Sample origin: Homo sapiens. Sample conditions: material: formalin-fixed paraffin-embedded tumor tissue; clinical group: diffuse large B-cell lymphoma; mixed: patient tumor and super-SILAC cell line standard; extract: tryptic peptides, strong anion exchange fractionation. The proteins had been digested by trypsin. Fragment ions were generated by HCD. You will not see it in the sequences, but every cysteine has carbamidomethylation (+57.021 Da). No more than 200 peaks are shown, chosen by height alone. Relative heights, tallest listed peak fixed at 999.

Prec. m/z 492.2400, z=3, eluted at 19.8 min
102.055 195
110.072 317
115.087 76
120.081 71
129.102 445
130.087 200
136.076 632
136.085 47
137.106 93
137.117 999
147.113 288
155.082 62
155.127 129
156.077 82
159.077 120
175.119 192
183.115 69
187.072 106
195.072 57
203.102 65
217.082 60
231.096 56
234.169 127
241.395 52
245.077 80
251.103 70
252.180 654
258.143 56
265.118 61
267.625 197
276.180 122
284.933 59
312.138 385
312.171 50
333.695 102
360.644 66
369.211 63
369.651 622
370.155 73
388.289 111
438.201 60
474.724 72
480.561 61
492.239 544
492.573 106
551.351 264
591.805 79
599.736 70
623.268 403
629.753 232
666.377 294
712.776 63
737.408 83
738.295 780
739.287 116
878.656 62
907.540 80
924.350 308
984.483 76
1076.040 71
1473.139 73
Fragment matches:
147.113  y1 +K
129.102  y1-H2O
130.087  y1-NH3
258.143  y2-H2O
492.239  p^3
102.055  immonium E
110.072  immonium H
120.081  immonium F
136.076  immonium Y
492.573  p^3 13C
Leading candidate: HLHYWFVESQ[Deamidated]K 55%; alternatively HLHYWFVESQK as its M+1 isotope 5%
Either deamidation, or the instrument picked a heavier isotope.